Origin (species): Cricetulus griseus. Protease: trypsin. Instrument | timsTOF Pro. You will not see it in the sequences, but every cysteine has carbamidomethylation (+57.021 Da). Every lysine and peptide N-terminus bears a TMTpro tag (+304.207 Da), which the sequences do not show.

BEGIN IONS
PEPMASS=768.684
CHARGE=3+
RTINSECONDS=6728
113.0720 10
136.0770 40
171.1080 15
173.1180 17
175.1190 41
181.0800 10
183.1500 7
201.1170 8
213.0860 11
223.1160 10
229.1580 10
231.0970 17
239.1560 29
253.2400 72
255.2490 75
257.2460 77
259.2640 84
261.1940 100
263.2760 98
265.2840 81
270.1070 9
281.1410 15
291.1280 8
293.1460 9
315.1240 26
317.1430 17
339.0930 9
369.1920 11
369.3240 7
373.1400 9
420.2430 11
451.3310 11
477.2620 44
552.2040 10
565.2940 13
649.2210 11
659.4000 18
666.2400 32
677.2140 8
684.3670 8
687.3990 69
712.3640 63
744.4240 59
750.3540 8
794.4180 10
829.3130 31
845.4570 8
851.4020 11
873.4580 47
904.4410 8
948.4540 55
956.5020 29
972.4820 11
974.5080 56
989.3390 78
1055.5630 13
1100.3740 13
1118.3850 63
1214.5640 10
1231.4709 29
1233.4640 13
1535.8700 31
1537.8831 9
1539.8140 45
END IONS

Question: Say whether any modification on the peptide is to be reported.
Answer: No reportable modification.

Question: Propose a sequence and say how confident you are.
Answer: DGPLGETVLECYNCGCR
Chance of being right: 99%

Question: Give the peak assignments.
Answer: 175.1190 (y1+ +R), 552.2040 (y4+ +CGC), 666.2400 (y5+ +N), 829.3130 (y6+ +Y), 989.3390 (y7+ +C), 1118.3850 (y8+ +E), 1231.4709 (y9+ +L), 420.2430 (b1+ +D), 477.2620 (b2+ +G), 687.3990 (b4+ +PL), 744.4240 (b5+ +G), 873.4580 (b6+ +E), 974.5080 (b7+ +T), 649.2210 (y5-NH3+), 1100.3740 (y8-H2O+), 956.5020 (b7-H2O+), 1055.5630 (b8-H2O+), 136.0770 (Y immonium)

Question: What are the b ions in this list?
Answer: b1, b2, b4, b5, b6 and b7.

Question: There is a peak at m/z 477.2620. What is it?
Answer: The m/z 477.2620 peak is b2+, meaning the first 2 residues (DG), charge 1+.